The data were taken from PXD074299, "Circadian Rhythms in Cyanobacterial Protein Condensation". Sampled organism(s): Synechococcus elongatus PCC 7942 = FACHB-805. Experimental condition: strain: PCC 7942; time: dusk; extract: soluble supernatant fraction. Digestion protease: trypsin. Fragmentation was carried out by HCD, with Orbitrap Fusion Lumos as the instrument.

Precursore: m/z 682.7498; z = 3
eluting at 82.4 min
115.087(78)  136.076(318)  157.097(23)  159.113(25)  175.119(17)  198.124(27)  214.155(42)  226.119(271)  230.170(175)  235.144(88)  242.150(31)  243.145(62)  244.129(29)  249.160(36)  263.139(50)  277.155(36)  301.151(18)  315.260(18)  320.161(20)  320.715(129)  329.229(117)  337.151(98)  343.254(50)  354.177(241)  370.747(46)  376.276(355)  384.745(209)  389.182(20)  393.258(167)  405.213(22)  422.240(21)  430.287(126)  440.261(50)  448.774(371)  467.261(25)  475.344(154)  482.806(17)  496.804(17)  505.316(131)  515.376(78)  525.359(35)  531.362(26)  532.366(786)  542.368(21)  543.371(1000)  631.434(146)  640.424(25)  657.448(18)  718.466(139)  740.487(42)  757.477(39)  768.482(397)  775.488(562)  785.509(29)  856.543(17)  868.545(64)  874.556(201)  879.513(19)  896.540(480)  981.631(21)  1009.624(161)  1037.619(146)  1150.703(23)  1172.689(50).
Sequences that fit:
1. [TMT6plex]-LSLPQQIYVGSVGVK[TMT6plex] (0.99)
Modified residues: a TMT 6/10/11-plex tag on the N-terminus and a TMT 6/10/11-plex tag on K15 | Elemental formula: C89[13C]8H162N20[15N]2O25 | Share of listed intensity explained: 80% | Backbone bonds with an ion: 14 of 14 | From protein: inositol-phosphate phosphatase (Synpcc7942_0173, Q31RW4) | Residues whose order the peaks leave open: none
Peak identities: [(136.08, "Imm-Y"), (157.10, "int. VG"), (198.12, "int. PQ-CO"), (214.16, "int. QI-CO"), (226.12, "int. PQ"), (230.17, "tag ion"), (235.14, "int. YV-CO"), (242.15, "int. QI"), (244.13, "int. VGS"), (249.16, "int. IY-CO"), (263.14, "int. YV"), (277.16, "int. IY"), (301.15, "int. GSVG"), (315.26, "a1"), (320.16, "int. YVG"), (343.25, "b1"), (354.18, "int. PQQ"), (376.28, "y1"), (405.21, "int. QIY"), (430.29, "b2"), (467.26, "int. LPQQ"), (475.34, "y2"), (515.38, "a3"), (525.36, "b3-H2O"), (532.37, "y3"), (543.37, "b3"), (631.43, "y4"), (640.42, "b4"), (718.47, "y5"), (740.49, "a5"), (757.48, "y6-H2O"), (768.48, "b5"), (775.49, "y6"), (856.54, "y7-H2O"), (868.55, "a6"), (874.56, "y7"), (879.51, "b6-NH3"), (896.54, "b6"), (981.63, "a7"), (1009.62, "b7"), (1037.62, "y8"), (1150.70, "y9"), (1172.69, "b8")]